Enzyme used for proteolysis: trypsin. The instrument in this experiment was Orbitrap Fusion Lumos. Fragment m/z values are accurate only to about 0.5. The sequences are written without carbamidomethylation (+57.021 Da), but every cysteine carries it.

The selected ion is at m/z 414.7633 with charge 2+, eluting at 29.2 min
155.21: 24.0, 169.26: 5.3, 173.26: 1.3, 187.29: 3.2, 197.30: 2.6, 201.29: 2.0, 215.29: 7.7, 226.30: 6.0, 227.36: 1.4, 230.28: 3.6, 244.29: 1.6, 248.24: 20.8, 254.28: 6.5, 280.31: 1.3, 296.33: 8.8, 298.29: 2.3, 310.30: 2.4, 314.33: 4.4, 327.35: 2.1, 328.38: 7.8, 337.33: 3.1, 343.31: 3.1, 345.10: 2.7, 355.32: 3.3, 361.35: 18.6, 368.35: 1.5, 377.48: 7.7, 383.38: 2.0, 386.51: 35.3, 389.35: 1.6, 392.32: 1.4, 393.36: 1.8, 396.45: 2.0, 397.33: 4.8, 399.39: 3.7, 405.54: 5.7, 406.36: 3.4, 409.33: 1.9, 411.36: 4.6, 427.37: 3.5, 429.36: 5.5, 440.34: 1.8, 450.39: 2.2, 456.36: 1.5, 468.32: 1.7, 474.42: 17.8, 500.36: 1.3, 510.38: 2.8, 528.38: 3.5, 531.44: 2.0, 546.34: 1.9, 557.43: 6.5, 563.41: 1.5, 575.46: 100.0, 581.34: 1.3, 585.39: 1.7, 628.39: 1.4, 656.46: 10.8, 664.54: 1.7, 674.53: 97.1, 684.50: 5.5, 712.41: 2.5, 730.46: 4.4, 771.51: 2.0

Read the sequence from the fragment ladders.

The precursor is at m/z 414.7633, its charge is 2+, and its neutral mass is 827.512 Da.

y series, reading in from the C-terminus, initial value water plus a proton (19.018):
y2 248.24: +229.22 = a gap that could be D + N, or K/Q + T
y3 361.35: +113.11 = L/I
y4 474.42: +113.07 = L/I
y5 575.46: +101.04 = T
y6 674.53: +99.07 = V
y7 771.51: +96.98 = P
From the final y ion to the full peptide (MH+): 57.01 = G

Reading the b ions from the N-terminus, with a proton (1.007) as the start:
b2 155.21: +154.20 = a gap that could be G + P
b3 254.28: +99.07 = V
b4 355.32: +101.04 = T

These singly charged ions give only part of the sequence: GPVTLL[gap 229.22]. Read L as L or I.

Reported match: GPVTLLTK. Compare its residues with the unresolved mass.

229.22 = TK (calculated 229.143)
The whole peptide comes to 827.512 Da, against 827.512 measured.

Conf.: almost certain
Assigned peaks: y5 at 575.46; y6 at 674.53; y7++ at 386.51; b2 at 155.21; y2 at 248.24; y3 at 361.35; y4 at 474.42; y6-H2O at 656.46; y5-H2O at 557.43; b3 at 254.28; a3 at 226.30; y2-H2O at 230.28; b4 at 355.32; y3-H2O at 343.31; b4-H2O at 337.33; b5-H2O at 450.39; y7 at 771.51